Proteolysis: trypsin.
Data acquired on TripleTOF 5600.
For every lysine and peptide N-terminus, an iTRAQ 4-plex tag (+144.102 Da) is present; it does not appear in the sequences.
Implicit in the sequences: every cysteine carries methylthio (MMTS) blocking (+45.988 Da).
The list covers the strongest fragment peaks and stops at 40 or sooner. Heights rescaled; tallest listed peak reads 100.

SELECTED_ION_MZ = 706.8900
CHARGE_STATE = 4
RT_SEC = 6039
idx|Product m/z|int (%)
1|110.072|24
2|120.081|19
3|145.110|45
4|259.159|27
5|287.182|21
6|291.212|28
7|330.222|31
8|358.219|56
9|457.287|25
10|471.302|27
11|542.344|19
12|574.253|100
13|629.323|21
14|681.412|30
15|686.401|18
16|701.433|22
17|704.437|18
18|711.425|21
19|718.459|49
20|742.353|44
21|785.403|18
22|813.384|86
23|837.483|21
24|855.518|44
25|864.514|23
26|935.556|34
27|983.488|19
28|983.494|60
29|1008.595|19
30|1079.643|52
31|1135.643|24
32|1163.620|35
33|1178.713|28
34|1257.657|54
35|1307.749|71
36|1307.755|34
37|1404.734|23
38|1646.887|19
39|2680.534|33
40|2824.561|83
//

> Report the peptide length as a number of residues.
The peptide has 24 residues.

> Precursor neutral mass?
The value is 2823.531 Da, the product of (m/z − 1.00728) and 4.

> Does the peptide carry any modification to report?
Modifications to report: none.

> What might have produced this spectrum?
1. AAAIARPNVAVELFGSEEHGKLTR (prob. 0.99)

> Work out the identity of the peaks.
| m/z | ion |
|---|---|
| 2824.561 | precursor |
| 358.219 | b3 |
| 1257.657 | y10 |
| 1079.643 | b10 |
| 718.459 | y5 |
| 145.110 | whole tag |
| 855.518 | y6 |
| 1307.755 | b12 |
| 330.222 | a3 |
| 681.412 | b6-NH3 |
| 1178.713 | b11 |
| 471.302 | b4 |
| 110.072 | imm H |
| 1404.734 | y11 |
| 701.433 | y5-NH3 |
| 287.182 | b2 |
| 120.081 | imm F |
| 1646.887 | y13 |
| 1008.595 | b9 |
| 542.344 | b5 |